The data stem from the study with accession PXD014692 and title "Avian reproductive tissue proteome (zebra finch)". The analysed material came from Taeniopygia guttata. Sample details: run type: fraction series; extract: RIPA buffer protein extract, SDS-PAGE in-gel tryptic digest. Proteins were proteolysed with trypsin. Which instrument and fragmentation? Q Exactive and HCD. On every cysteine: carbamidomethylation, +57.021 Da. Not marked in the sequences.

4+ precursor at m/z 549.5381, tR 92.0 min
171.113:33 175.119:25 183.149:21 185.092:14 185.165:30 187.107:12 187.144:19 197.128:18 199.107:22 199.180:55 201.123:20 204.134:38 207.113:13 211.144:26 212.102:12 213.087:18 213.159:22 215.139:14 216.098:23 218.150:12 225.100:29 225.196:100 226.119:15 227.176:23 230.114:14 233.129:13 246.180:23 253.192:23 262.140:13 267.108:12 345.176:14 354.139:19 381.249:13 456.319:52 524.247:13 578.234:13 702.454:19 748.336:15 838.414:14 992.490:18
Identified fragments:
456.319 → y4
171.113 → b2
246.180 → y2
702.454 → y6
748.336 → b7
524.247 → b5
Peptide: AVSHEHSPPDLEGHFVPLVK (probable)
PTMs: none | Elemental formula: C100H151N27O29 | Precursor mass error: +2.8 ppm | Explained intensity: 17% | Backbone bonds with an ion: 6 of 19 | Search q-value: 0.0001 | Protein: Protein phosphatase 2 scaffold subunit Aalpha (PPP2R1A, H1A172) | Organism: Taeniopygia guttata